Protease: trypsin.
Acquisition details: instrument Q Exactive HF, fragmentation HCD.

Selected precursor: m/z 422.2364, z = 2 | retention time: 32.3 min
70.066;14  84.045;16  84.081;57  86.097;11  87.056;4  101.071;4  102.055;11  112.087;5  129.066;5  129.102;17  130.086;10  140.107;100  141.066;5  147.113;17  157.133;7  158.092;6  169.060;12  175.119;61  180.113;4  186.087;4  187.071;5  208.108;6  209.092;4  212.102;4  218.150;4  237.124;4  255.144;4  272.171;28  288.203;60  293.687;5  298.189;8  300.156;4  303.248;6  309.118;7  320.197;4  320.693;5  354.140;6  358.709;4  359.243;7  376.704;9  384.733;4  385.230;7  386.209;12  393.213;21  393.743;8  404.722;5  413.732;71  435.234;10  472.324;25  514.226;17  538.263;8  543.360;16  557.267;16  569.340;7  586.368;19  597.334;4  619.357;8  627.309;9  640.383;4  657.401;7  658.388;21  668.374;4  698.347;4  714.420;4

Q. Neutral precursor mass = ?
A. (m/z − 1.00728) × 2 = 842.458 Da.

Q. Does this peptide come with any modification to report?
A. Yes, it carries propionylation on K5.

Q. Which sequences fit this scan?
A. EGANK[Propionyl]LR (fairly high, 90%)

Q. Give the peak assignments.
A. 84.05: E-H2O immonium | 86.10: L/I immonium | 87.06: N immonium | 102.06: a1 | 112.09: R-NH3 immonium | 158.09: y1-NH3 | 169.06: b2-H2O | 175.12: y1 | 187.07: b2 | 288.20: y2 | 293.69: y4++ | 320.69: y5-NH3++ | 354.14: b4-H2O | 472.32: y3 | 538.26: b5-H2O | 569.34: y4-NH3 | 586.37: y4 | 640.38: y5-NH3 | 657.40: y5 | 714.42: y6